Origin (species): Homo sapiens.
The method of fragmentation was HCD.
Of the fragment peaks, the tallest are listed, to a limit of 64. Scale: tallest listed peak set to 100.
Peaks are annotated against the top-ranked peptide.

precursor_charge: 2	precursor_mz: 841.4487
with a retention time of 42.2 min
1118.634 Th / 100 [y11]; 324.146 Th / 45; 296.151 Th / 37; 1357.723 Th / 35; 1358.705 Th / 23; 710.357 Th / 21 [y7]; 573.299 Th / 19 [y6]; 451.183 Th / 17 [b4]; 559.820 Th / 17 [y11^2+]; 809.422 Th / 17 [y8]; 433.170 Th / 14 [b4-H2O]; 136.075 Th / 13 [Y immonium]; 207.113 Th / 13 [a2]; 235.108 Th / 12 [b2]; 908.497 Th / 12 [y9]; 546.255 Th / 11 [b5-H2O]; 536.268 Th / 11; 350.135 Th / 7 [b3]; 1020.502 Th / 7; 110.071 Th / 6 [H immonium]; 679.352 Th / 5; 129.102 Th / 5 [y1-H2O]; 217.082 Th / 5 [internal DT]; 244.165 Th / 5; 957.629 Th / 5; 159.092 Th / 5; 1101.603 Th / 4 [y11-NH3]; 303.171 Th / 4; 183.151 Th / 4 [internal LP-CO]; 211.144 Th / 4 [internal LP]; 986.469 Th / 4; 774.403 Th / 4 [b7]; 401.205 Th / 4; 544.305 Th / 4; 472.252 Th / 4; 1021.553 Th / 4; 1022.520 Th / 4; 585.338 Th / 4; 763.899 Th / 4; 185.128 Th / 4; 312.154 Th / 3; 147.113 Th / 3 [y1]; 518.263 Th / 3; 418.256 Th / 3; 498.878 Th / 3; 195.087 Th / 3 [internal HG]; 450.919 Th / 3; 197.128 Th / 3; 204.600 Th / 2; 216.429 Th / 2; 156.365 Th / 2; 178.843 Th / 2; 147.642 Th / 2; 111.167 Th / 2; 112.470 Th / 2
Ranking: {"AYDTLPIVVHGNGPTK": 0.99}
Modifications: none | Elemental formula: C76H120N20O23 | Precursor error: -0.4 ppm | Intensity explained: 56% | Cleavages seen: 9 of 15 | Source protein: Multifunctional procollagen lysine hydroxylase and glycosyltransferase LH3 (PLOD3, O60568) | Observed mass: 1680.883 Da